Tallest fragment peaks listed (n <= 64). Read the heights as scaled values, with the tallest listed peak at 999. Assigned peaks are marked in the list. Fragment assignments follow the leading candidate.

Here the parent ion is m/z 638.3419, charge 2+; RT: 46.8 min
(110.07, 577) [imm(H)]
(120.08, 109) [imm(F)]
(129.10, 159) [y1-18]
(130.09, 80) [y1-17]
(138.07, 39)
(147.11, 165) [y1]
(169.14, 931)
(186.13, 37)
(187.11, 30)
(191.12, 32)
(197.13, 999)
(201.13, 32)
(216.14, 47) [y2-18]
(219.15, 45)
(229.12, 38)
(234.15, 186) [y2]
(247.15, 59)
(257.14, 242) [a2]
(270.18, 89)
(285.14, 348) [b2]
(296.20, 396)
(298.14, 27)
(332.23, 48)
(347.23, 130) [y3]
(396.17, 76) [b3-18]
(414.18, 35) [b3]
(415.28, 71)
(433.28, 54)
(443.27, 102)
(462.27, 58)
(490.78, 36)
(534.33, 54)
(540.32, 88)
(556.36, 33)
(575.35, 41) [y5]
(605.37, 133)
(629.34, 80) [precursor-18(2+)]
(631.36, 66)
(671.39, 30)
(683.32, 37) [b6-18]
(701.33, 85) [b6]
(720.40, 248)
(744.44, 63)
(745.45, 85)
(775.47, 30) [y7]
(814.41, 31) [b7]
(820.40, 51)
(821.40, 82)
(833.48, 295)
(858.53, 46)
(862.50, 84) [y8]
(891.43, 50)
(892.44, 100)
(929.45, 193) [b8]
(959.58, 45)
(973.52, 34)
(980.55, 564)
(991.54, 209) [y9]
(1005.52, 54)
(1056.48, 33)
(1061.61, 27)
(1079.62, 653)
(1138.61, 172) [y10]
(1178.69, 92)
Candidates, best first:
1. HFESSLLDLSK - 0.99
Modifications: none | Elemental formula: C57H90N14O19

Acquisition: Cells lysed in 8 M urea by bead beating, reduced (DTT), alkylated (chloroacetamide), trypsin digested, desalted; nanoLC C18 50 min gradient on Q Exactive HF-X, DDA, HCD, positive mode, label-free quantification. The sample: material: bacterial cells; medium: meat simulation medium; time: exponential growth phase. Protease: trypsin. How were the spectra acquired? On Q Exactive HF-X, using HCD.